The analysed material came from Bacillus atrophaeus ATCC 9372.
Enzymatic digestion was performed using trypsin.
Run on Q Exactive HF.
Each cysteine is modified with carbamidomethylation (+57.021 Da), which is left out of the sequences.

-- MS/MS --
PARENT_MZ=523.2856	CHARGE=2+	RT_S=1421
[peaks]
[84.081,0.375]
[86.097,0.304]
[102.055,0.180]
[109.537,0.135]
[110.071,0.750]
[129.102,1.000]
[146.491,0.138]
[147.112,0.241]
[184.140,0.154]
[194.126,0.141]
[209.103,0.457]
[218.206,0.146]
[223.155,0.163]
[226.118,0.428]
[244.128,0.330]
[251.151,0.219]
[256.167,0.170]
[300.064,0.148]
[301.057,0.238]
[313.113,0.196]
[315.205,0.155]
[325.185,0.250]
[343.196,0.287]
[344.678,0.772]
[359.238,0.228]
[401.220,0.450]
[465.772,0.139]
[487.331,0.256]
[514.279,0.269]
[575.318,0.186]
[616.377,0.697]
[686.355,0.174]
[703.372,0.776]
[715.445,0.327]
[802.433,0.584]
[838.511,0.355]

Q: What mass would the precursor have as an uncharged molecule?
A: It is 1044.557 Da, since (m/z − 1.00728) × 2 gives that value.

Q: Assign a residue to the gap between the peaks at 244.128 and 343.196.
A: Here the gap is 99.068, a match for valine (V) with its residue mass of 99.068.

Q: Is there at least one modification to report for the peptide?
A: Negative.

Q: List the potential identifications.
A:
#1 DKVQTDIAR	99%

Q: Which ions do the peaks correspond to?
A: 359.238 -> y3 +IAR, 575.318 -> y5 +TD, 703.372 -> y6 +Q, 802.433 -> y7 +V, 465.772 -> y8 2+ +K, 244.128 -> b2 +DK, 343.196 -> b3 +V, 226.118 -> b2-H2O, 325.185 -> b3-H2O, 315.205 -> a3, 514.279 -> p-H2O 2+, 84.081 -> Imm-K-NH3, 86.097 -> Imm-L/I

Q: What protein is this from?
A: Dipeptide epimerase (BATR1942_04175, A0ABN3Z702), residues 166 to 174.